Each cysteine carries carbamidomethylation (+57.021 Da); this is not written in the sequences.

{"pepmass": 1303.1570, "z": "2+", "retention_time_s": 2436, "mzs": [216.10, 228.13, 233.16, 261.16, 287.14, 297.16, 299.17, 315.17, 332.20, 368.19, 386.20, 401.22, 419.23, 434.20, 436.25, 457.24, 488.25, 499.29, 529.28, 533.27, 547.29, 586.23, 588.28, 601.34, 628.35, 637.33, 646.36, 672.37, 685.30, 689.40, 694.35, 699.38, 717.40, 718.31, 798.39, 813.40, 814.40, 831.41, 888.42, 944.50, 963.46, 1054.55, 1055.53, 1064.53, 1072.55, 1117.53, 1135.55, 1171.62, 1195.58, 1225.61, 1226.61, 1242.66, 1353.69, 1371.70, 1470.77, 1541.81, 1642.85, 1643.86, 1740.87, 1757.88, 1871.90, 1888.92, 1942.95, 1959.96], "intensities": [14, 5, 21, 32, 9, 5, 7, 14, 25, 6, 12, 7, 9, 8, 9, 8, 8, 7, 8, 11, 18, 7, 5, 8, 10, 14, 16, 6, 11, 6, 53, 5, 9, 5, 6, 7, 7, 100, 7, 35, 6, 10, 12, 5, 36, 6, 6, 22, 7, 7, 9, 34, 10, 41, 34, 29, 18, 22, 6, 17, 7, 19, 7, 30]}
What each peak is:
y6: 637.33
y7: 694.35
y8: 831.41
y9: 944.50
y10: 1072.55
y11: 1171.62
y12: 1242.66
y13: 1371.70
y14: 1470.77
y15: 1541.81
y16: 1642.85
y17: 1757.88
y18: 1888.92
y19: 1959.96
b2: 261.16
b3: 332.20
b4: 419.23
b5: 547.29
b6: 646.36
b7: 717.40
b9: 963.46
b11: 1135.55
y10-NH3: 1055.53
y13-H2O: 1353.69
y17-NH3: 1740.87
y18-NH3: 1871.90
y19-NH3: 1942.95
b4-H2O: 401.22
b5-H2O: 529.28
b6-H2O: 628.35
b7-H2O: 699.38
b11-H2O: 1117.53
a2: 233.16
int SQ: 216.10
int QV: 228.13
int ASQ: 287.14
int SQV-H2O: 297.16
int QVA: 299.17
int SQV: 315.17
int ASQV: 386.20
int FASQ: 434.20
y16 iso1: 1643.86
Assignment: LFASQVAMDTAVEAVQIHGGNGYVK (confidence 99%)
Modifications: none
Calculated monoisotopic mass: 2604.3006 Da
Intensity explained: 83%
Backbone bonds with an ion: 18 of 24
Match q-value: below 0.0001
Source protein: Cyclohex-1-ene-1-carbonyl-CoA dehydrogenase (Fjoh_0455, A5FMS2)
Protein positions: 321-345
Protein's organism: Flavobacterium johnsoniae

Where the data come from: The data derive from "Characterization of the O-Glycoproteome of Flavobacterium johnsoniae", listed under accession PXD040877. Organism(s): Flavobacterium johnsoniae UW101. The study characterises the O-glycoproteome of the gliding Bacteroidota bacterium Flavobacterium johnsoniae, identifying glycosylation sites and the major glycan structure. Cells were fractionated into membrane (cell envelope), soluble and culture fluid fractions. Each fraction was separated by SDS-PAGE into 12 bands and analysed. Conditions of this sample: strain: UW101; extract: SDS-PAGE gel bands, trypsin digest. The digestion used trypsin. Mass spectrometer: Orbitrap Fusion Lumos.